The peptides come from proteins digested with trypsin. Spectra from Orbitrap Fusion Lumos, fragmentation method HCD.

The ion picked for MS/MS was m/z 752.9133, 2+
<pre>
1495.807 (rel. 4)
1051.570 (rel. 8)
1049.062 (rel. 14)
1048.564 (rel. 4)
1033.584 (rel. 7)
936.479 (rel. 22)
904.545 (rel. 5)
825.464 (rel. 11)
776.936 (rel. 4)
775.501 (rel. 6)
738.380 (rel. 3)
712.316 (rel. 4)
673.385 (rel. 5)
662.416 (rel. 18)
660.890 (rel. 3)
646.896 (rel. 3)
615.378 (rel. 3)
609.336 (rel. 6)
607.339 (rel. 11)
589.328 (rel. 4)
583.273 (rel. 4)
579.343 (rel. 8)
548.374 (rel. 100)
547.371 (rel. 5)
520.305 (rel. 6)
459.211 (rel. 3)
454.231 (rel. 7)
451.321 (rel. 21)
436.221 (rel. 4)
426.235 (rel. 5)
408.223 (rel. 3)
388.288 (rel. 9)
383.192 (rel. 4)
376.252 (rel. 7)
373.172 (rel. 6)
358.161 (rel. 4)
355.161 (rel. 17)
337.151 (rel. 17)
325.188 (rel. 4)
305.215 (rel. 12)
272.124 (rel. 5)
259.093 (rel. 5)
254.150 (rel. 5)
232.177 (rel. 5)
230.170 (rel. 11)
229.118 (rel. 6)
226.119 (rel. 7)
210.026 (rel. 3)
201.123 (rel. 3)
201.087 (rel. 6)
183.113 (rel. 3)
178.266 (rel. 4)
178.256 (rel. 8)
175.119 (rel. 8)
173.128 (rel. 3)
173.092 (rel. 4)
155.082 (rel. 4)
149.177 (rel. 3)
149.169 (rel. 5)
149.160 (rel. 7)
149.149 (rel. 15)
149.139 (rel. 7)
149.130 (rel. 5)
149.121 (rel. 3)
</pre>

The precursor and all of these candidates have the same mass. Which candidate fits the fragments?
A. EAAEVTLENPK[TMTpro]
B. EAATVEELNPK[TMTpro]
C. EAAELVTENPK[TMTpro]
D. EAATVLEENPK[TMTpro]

Candidate B, EAATVEELNPK[TMTpro].

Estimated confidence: confident, 99%
Annotation: 451.321 y1 | 548.374 y2 | 662.416 y3 | 775.501 y4 | 904.545 y5 | 1033.584 y6 | 201.087 b2 | 272.124 b3 | 373.172 b4 | 355.161 b4-H2O | 454.231 b5-H2O | 583.273 b6-H2O | 712.316 b7-H2O | 173.092 a2 | 325.188 int LNP | 358.161 int VEE | 459.211 int TVEE | 305.215 intact tag